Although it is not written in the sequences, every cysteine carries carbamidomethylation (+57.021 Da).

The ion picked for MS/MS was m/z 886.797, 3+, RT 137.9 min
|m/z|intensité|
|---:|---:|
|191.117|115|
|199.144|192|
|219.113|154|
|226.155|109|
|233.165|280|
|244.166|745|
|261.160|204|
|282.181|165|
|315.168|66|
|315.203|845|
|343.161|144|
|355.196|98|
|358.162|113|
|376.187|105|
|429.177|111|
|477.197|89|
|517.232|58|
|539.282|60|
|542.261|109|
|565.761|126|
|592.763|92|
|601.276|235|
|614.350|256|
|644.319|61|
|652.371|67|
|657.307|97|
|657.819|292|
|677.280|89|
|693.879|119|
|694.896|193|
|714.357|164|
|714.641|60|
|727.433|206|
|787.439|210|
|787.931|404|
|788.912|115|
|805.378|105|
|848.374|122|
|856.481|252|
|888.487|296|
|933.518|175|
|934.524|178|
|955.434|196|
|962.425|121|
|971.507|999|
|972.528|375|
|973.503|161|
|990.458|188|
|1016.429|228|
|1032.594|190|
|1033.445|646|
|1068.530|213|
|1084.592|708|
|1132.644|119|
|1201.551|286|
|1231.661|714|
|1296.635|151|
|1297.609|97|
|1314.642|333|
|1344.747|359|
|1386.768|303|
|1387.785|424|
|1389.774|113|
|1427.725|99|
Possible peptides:
#1 AFEEAEK(carb)NAPAIIFIDELDAIAPK (0.95)
#2 (carb)-AFEEAEKNAPAIIFIDELDAIAPK (0.05)
Mods: carbamylation on K7 | Molecular formula: C121H188N28O39 | Monoisotopic mass: 2657.3588 Da | Protein's organism: Homo sapiens | Neutral mass: 2657.369 Da | Stretches of unproven order: A1-F2, A5-E6, D19-I21, P23-K24
Ions assigned, taking the likeliest candidate: 191.117 a2; 219.113 b2; 226.155 y2-H2O; 233.165 internal IF-CO; 244.166 y2; 261.160 internal IF; 282.181 internal PAI; 315.203 y3; 358.162 internal IDE; 376.187 internal FID; 477.197 b4; 517.232 b9^2; 565.761 b10^2; 592.763 b11-NH3^2; 601.276 b11^2; 614.350 y6; 657.819 b12^2; 677.280 b6; 714.357 b13^2; 727.433 y7; 848.374 b7; 856.481 y8; 962.425 b8; 971.507 y9; 1016.429 b9-NH3; 1033.445 b9; 1084.592 y10; 1201.551 b11; 1231.661 y11; 1296.635 b12-H2O; 1297.609 b12-NH3; 1314.642 b12; 1344.747 y12; 1427.725 b13

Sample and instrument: The analysed material came from Homo sapiens. Experimental condition: material: glioblastoma cell line cells. The fragments were produced by HCD.